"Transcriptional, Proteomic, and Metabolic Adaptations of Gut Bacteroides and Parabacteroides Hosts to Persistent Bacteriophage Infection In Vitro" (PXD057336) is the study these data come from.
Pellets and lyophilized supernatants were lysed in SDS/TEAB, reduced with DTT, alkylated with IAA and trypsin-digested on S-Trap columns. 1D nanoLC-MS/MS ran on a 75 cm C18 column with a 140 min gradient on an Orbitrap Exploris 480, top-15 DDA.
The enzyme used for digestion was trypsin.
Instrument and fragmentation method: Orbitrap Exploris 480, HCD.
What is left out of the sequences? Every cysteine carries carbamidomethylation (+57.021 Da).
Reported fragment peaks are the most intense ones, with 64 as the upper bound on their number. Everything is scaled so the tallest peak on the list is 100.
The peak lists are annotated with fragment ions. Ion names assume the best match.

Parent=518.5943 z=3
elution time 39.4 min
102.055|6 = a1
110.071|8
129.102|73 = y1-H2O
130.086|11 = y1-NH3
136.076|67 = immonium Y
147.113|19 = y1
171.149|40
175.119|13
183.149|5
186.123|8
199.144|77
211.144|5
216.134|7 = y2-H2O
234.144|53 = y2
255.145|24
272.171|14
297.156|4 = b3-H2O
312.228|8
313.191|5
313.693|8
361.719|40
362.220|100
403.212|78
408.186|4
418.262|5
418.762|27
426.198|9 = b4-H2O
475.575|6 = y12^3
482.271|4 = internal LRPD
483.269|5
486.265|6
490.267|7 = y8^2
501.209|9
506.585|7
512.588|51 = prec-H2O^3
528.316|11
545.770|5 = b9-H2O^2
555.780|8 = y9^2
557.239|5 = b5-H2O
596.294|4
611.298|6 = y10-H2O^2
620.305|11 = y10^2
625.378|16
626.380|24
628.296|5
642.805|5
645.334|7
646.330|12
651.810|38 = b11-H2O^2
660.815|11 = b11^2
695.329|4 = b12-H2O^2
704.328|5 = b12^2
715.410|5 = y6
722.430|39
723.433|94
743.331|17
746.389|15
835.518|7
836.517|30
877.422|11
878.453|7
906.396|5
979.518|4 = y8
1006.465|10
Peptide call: EGKEMTYLRPDSK (confidence 0.99)
Mods: none; Formula: C66H108N18O23S; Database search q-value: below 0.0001; From protein: S-adenosylmethionine synthase (metK, A0A415NB43)
Probably co-isolated: VVLPPQKPR/2 at m/z 517.33, with y1 175.119, b2 199.144, y2 272.171, b3 312.228, y5 625.378, y6 722.430, y7 835.518